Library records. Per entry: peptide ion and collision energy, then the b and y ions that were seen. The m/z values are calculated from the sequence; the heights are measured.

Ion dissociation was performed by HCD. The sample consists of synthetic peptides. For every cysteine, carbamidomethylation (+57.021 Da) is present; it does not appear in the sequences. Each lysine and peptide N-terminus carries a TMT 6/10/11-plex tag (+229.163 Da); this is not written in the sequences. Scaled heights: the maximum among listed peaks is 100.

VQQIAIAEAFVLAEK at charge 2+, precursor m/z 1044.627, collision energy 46
329.239 85 b1
376.276 43 y1
457.297 90 b2
505.318 18 y2
568.332 3 y8(2+)
576.355 21 y3
585.356 100 b3
689.440 13 y4
698.440 47 b4
752.453 4 y12(2+)
769.477 54 b5
788.508 5 y5
882.561 16 b6
935.576 2 y6
953.598 8 b7
1006.613 2 y7
1082.641 7 b8
1153.678 4 b9
1206.693 1 y9

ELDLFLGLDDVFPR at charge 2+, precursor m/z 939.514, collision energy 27
272.172 15 y2
359.213 31 b1
419.240 11 y3
472.297 20 b2
518.309 89 y4
587.324 100 b3
633.336 65 y5
700.408 18 b4
847.476 26 b5
918.468 49 y8
960.560 40 b6
1017.582 11 b7
1031.552 21 y9
1178.620 24 y10
1245.693 52 b9
1291.704 68 y11
1360.720 61 b10
1406.731 11 y12
1519.816 13 y13
1606.857 13 b12

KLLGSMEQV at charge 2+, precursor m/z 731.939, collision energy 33
118.086 2 y1
246.145 11 y2
375.187 2 y3
435.812 10 b4(2+)
479.328 28 b5(2+)
544.849 27 b6(2+)
587.428 12 b1
609.370 97 b7(2+)
650.281 1 y6
673.399 100 b8(2+)
700.512 7 b2
763.365 2 y7
813.596 9 b3
870.618 5 b4
876.450 1 y8
957.650 8 b5
1088.690 8 b6
1217.733 15 b7

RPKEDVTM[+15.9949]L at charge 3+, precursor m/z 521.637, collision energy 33
132.102 23 y1
193.639 15 b1(2+)
279.137 31 y2
380.185 8 y3
485.316 31 b4(2+)
542.829 100 b5(2+)
592.364 23 b6(2+)
642.887 54 b7(2+)
716.405 15 b8(2+)

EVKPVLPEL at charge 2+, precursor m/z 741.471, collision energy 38
261.145 4 y2
358.197 39 y3
359.213 16 b1
456.800 7 b4(2+)
458.281 9 b2
471.281 5 y4
506.334 100 b5(2+)
562.368 7 y8(2+)
562.876 100 b6(2+)
611.402 3 b7(2+)
667.403 1 y6
675.924 18 b8(2+)
815.539 16 b3
912.592 2 b4
1011.660 13 b5
1024.660 2 y7
1123.729 2 y8
1124.744 12 b6